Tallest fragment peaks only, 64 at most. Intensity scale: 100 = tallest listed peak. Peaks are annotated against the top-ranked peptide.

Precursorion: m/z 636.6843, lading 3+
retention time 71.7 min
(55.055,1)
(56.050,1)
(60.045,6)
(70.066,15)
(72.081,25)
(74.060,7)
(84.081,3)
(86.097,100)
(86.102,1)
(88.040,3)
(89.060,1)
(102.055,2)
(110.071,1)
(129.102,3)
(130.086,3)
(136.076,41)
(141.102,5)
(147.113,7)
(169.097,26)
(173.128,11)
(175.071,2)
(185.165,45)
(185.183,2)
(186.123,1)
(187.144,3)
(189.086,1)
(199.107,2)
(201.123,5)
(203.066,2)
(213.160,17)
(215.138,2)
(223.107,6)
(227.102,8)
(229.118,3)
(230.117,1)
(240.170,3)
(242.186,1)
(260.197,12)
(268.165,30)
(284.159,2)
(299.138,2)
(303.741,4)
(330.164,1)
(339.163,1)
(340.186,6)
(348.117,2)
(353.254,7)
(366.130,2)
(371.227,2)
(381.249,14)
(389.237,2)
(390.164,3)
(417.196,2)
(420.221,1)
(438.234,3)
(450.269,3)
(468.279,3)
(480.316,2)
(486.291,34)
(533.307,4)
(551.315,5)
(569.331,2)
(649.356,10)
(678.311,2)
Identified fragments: [(147.11, "y_1"), (74.06, "y_1++"), (260.20, "y_2"), (389.24, "y_3"), (486.29, "y_4"), (649.36, "y_5"), (213.16, "b_2"), (381.25, "b_4"), (480.32, "b_5"), (129.10, "y_1-H2O"), (130.09, "y_1-NH3"), (242.19, "y_2-H2O"), (371.23, "y_3-H2O"), (468.28, "y_4-H2O"), (185.17, "a_2"), (353.25, "a_4"), (141.10, "PA-CO internal"), (169.10, "PA internal"), (173.13, "IS-CO internal"), (175.07, "DS-CO internal"), (187.14, "TL-CO internal"), (189.09, "ST internal"), (199.11, "PE-CO internal"), (201.12, "IS internal"), (203.07, "DS internal"), (215.14, "TL internal"), (227.10, "PE internal"), (229.12, "LD internal"), (268.17, "VPA internal"), (330.16, "TLD internal"), (340.19, "PEL internal"), (348.12, "DSY-H2O internal"), (366.13, "DSY internal"), (390.16, "YPE internal"), (417.20, "STLD internal"), (569.33, "PAVIST internal"), (60.05, "immonium S"), (70.07, "immonium P"), (72.08, "immonium V"), (84.08, "immonium K-NH3"), (86.10, "immonium L/I"), (88.04, "immonium D"), (102.06, "immonium E"), (136.08, "immonium Y")]
Top hit: LVPAVISTLDSYYPELK
Chance of being right: 0.99
Elemental formula: C90H142N18O27
Theoretical neutral mass: 1907.0292 Da
Share of listed intensity explained: 91%
Cleavages seen: 8 of 16
Protein: Alanine--tRNA ligase (alaS, A0ABM9MYZ5)
Species: Fructobacillus tropaeoli
Measured neutral mass: 1907.031 Da
Stretches of unproven order: L1-V2, P3-A4, I6-Y12

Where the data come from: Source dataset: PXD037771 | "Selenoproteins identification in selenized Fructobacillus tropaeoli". The sample is from Fructobacillus tropaeoli. Experimental condition: strain: CRL 2034; material: cell-free extract; medium: MRSf; time: 24 h growth; extract: size-exclusion chromatography selenium peak fraction, trypsin digest. Proteolytic enzyme: trypsin. Acquired on Q Exactive HF with HCD.